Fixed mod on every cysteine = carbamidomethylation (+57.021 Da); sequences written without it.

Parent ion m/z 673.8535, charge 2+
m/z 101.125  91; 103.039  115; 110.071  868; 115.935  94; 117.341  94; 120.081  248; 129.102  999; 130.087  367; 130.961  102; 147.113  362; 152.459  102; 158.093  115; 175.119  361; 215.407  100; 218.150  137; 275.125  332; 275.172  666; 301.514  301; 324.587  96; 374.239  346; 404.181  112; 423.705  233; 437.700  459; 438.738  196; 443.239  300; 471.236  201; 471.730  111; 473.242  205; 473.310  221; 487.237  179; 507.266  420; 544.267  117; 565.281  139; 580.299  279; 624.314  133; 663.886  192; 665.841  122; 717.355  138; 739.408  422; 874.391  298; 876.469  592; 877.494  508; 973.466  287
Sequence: VSFHHHEVVGAK
Estimated confidence: 99%
Not ruled out: none
PTMs: none
Elemental formula: C61H91N19O16
Calculated mass: 1345.6891 Da
Source protein: CCA tRNA nucleotidyltransferase (OGH68_18555, A0ABY6IBP5)
Residues: 324-335
Protein's organism: Streptomyces peucetius
Stretches of unproven order: S2-F3, H6-E7
Annotation: Imm-H (110.071) | Imm-F (120.081) | y1-H2O (129.102) | y1-NH3 (130.087) | y1 (147.113) | y2 (218.150) | int(HH) (275.125) | y3 (275.172) | y4 (374.239) | b7²⁺ (437.700) | y8²⁺ (438.738) | a4 (443.239) | b4 (471.236) | y5 (473.310) | b8²⁺ (487.237) | y9²⁺ (507.266) | b10²⁺ (565.281) | y11²⁺ (624.314) | y7 (739.408) | b7 (874.391) | y8 (876.469) | b8 (973.466)

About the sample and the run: Sampled organism(s): Streptomyces peucetius subsp. caesius. Protease for the digest: trypsin. Spectra were acquired by HCD fragmentation; the instrument was Q Exactive HF.